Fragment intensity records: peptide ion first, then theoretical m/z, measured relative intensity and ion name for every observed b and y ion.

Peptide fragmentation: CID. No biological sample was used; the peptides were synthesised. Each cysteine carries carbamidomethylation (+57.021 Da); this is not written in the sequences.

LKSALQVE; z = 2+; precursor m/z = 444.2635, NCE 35
148.060 (Intensität 490) = y1
242.186 (Intensität 350) = b2
247.129 (Intensität 739) = y2
321.203 (Intensität 150) = b6²⁺
329.218 (Intensität 40) = b3
370.737 (Intensität 360) = b7²⁺
375.187 (Intensität 430) = y3
387.721 (Intensität 30) = y7²⁺
400.255 (Intensität 230) = b4
488.271 (Intensität 190) = y4
513.340 (Intensität 519) = b5
559.309 (Intensität 40) = y5
641.398 (Intensität 959) = b6
646.341 (Intensität 470) = y6
740.466 (Intensität 999) = b7
774.436 (Intensität 60) = y7

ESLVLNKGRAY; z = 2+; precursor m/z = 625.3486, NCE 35
217.082 (Intensität 40) = b2
253.118 (Intensität 20) = y2
330.166 (Intensität 170) = b3
354.693 (Intensität 50) = y6²⁺
409.219 (Intensität 60) = y3
411.235 (Intensität 310) = y7²⁺
429.234 (Intensität 100) = b4
460.769 (Intensität 280) = y8²⁺
466.241 (Intensität 539) = y4
499.293 (Intensität 270) = b9²⁺
517.311 (Intensität 310) = y9²⁺
534.812 (Intensität 330) = b10²⁺
542.318 (Intensität 40) = b5
560.827 (Intensität 330) = y10²⁺
594.336 (Intensität 300) = y5
656.361 (Intensität 20) = b6
708.379 (Intensität 779) = y6
784.456 (Intensität 10) = b7
821.463 (Intensität 999) = y7
841.478 (Intensität 10) = b8
920.531 (Intensität 230) = y8
1033.615 (Intensität 40) = y9

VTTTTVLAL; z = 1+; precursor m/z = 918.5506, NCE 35
415.292 (Intensität 54) = y4
504.266 (Intensität 67) = b5
516.339 (Intensität 54) = y5
603.335 (Intensität 338) = b6
617.387 (Intensität 122) = y6
716.419 (Intensität 607) = b7
718.435 (Intensität 67) = y7
787.456 (Intensität 999) = b8
819.482 (Intensität 54) = y8

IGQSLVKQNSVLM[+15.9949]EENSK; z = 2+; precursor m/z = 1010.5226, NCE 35
348.188 (Intensität 62) = y3
477.230 (Intensität 125) = y4
499.287 (Intensität 62) = b5
598.356 (Intensität 125) = b6
606.273 (Intensität 187) = y5
726.451 (Intensität 125) = b7
753.308 (Intensität 312) = y6
817.925 (Intensität 62) = y14²⁺
836.932 (Intensität 250) = b15²⁺
854.509 (Intensität 250) = b8
861.441 (Intensität 187) = y15²⁺
866.392 (Intensität 562) = y7
893.954 (Intensität 62) = b16²⁺
925.470 (Intensität 125) = y16²⁺
937.470 (Intensität 125) = b17²⁺
953.981 (Intensität 125) = y17²⁺
965.461 (Intensität 187) = y8
968.552 (Intensität 250) = b9
1052.493 (Intensität 250) = y9
1055.584 (Intensität 125) = b10
1154.653 (Intensität 437) = b11
1166.536 (Intensität 437) = y10
1267.737 (Intensität 437) = b12
1294.594 (Intensität 500) = y11
1414.772 (Intensität 187) = b13
1422.689 (Intensität 999) = y12
1521.758 (Intensität 375) = y13
1543.815 (Intensität 187) = b14
1672.857 (Intensität 187) = b15

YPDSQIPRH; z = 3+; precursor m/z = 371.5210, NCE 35
156.077 (Intensität 180) = y1
156.593 (Intensität 40) = y2²⁺
205.119 (Intensität 50) = y3²⁺
261.123 (Intensität 60) = b2
312.178 (Intensität 20) = y2
325.690 (Intensität 20) = y5²⁺
409.231 (Intensität 420) = y3
426.720 (Intensität 270) = y7²⁺
475.246 (Intensität 999) = y8²⁺
522.315 (Intensität 40) = y4
591.241 (Intensität 180) = b5
737.405 (Intensität 20) = y6

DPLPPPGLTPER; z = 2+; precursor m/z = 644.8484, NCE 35
326.171 (Intensität 60) = b3
385.214 (Intensität 20) = y7²⁺
423.224 (Intensität 20) = b4
433.740 (Intensität 50) = y8²⁺
482.267 (Intensität 999) = y9²⁺
538.809 (Intensität 140) = y10²⁺
587.335 (Intensität 30) = y11²⁺
617.329 (Intensität 30) = b6
769.420 (Intensität 30) = y7
787.435 (Intensität 10) = b8
866.473 (Intensität 70) = y8
963.526 (Intensität 250) = y9

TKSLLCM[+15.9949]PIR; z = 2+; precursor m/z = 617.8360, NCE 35
230.150 (Intensität 200) = b2
288.203 (Intensität 33) = y2
317.182 (Intensität 50) = b3
385.256 (Intensität 133) = y3
403.207 (Intensität 17) = y6²⁺
430.266 (Intensität 100) = b4
503.265 (Intensität 33) = y8²⁺
532.291 (Intensität 100) = y4
543.350 (Intensität 200) = b5
567.312 (Intensität 133) = y9²⁺
692.322 (Intensität 466) = y5
703.381 (Intensität 67) = b6
805.406 (Intensität 350) = y6
850.416 (Intensität 67) = b7
918.490 (Intensität 266) = y7
1005.522 (Intensität 999) = y8
1060.553 (Intensität 100) = b9

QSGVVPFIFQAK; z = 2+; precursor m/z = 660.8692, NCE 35
372.188 (Intensität 75) = b4
425.745 (Intensität 134) = y7²⁺
471.256 (Intensität 119) = b5
475.279 (Intensität 45) = y8²⁺
493.277 (Intensität 60) = y4
606.361 (Intensität 15) = y5
753.429 (Intensität 15) = y6
828.461 (Intensität 15) = b8
850.482 (Intensität 999) = y7
949.551 (Intensität 224) = y8
1105.641 (Intensität 60) = y10

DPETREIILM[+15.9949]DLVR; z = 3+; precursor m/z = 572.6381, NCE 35
175.119 (Intensität 40) = y1
213.087 (Intensität 40) = b2
274.187 (Intensität 90) = y2
325.171 (Intensität 80) = y5²⁺
342.130 (Intensität 50) = b3
364.664 (Intensität 60) = b6²⁺
381.713 (Intensität 350) = y6²⁺
387.271 (Intensität 90) = y3
421.206 (Intensität 320) = b7²⁺
438.255 (Intensität 250) = y7²⁺
443.177 (Intensität 20) = b4
477.748 (Intensität 559) = b8²⁺
494.797 (Intensität 60) = y8²⁺
502.298 (Intensität 440) = y4
534.290 (Intensität 999) = b9²⁺
559.318 (Intensität 20) = y9²⁺
599.278 (Intensität 80) = b5
607.808 (Intensität 230) = b10²⁺
637.368 (Intensität 60) = y10²⁺
649.334 (Intensität 709) = y5
665.321 (Intensität 160) = b11²⁺
687.892 (Intensität 310) = y11²⁺
721.863 (Intensität 160) = b12²⁺
728.321 (Intensität 170) = b6
752.414 (Intensität 430) = y12²⁺
762.418 (Intensität 759) = y6
771.398 (Intensität 180) = b13²⁺
841.405 (Intensität 330) = b7
875.502 (Intensität 330) = y7
954.489 (Intensität 350) = b8
988.586 (Intensität 10) = y8
1067.573 (Intensität 50) = b9

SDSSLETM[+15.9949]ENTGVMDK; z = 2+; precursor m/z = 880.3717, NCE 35
262.140 (Intensität 72) = y2
290.098 (Intensität 14) = b3
377.130 (Intensität 29) = b4
393.180 (Intensität 463) = y3
490.214 (Intensität 101) = b5
492.249 (Intensität 101) = y4
520.723 (Intensität 29) = y9²⁺
549.270 (Intensität 290) = y5
571.247 (Intensität 14) = y10²⁺
619.257 (Intensität 188) = b6
635.768 (Intensität 29) = y11²⁺
650.318 (Intensität 304) = y6
692.310 (Intensität 116) = y12²⁺
720.305 (Intensität 116) = b7
735.826 (Intensität 130) = y13²⁺
764.361 (Intensität 304) = y7
779.342 (Intensität 246) = y14²⁺
836.856 (Intensität 87) = y15²⁺
867.340 (Intensität 101) = b8
893.403 (Intensität 333) = y8
996.383 (Intensität 130) = b9
1040.439 (Intensität 333) = y9
1110.426 (Intensität 101) = b10
1141.486 (Intensität 999) = y10
1211.473 (Intensität 188) = b11
1268.495 (Intensität 72) = b12
1270.529 (Intensität 825) = y11
1367.563 (Intensität 319) = b13
1383.613 (Intensität 116) = y12
1470.645 (Intensität 29) = y13
1498.604 (Intensität 130) = b14
1613.630 (Intensität 87) = b15

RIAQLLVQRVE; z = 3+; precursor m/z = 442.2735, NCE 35
148.060 (Intensität 60) = y1
235.148 (Intensität 20) = b4²⁺
247.129 (Intensität 40) = y2
266.148 (Intensität 60) = y4²⁺
291.690 (Intensität 240) = b5²⁺
315.682 (Intensität 290) = y5²⁺
341.230 (Intensität 40) = b3
348.232 (Intensität 689) = b6²⁺
372.224 (Intensität 170) = y6²⁺
397.766 (Intensität 689) = b7²⁺
403.230 (Intensität 190) = y3
428.766 (Intensität 50) = y7²⁺
461.795 (Intensität 130) = b8²⁺
469.288 (Intensität 150) = b4
528.314 (Intensität 20) = y9²⁺
531.289 (Intensität 799) = y4
539.846 (Intensität 140) = b9²⁺
582.372 (Intensität 739) = b5
584.856 (Intensität 50) = y10²⁺
589.380 (Intensität 480) = b10²⁺
630.357 (Intensität 999) = y5
695.456 (Intensität 340) = b6
743.441 (Intensität 70) = y6
794.525 (Intensität 30) = b7

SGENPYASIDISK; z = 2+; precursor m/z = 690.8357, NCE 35
234.145 (Intensität 67) = y2
274.103 (Intensität 50) = b3
347.229 (Intensität 150) = y3
388.146 (Intensität 183) = b4
462.256 (Intensität 183) = y4
485.199 (Intensität 33) = b5
497.266 (Intensität 83) = y9²⁺
554.288 (Intensität 100) = y10²⁺
575.340 (Intensität 100) = y5
618.809 (Intensität 50) = y11²⁺
647.320 (Intensität 17) = y12²⁺
648.262 (Intensität 67) = b6
662.372 (Intensität 416) = y6
719.299 (Intensität 117) = b7
733.409 (Intensität 200) = y7
806.332 (Intensität 50) = b8
896.472 (Intensität 100) = y8
919.416 (Intensität 83) = b9
993.525 (Intensität 999) = y9
1034.443 (Intensität 150) = b10
1107.568 (Intensität 150) = y10
1147.527 (Intensität 100) = b11
1234.559 (Intensität 50) = b12

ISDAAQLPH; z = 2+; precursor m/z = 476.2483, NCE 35
156.077 (Intensität 72) = y1
201.123 (Intensität 299) = b2
253.130 (Intensität 227) = y2
283.158 (Intensität 31) = y5²⁺
316.150 (Intensität 185) = b3
366.214 (Intensität 350) = y3
376.190 (Intensität 103) = y7²⁺
387.187 (Intensität 237) = b4
419.706 (Intensität 62) = y8²⁺
458.225 (Intensität 515) = b5
494.272 (Intensität 268) = y4
565.309 (Intensität 577) = y5
586.283 (Intensität 206) = b6
636.346 (Intensität 237) = y6
699.367 (Intensität 134) = b7
751.373 (Intensität 999) = y7
796.420 (Intensität 10) = b8
838.405 (Intensität 237) = y8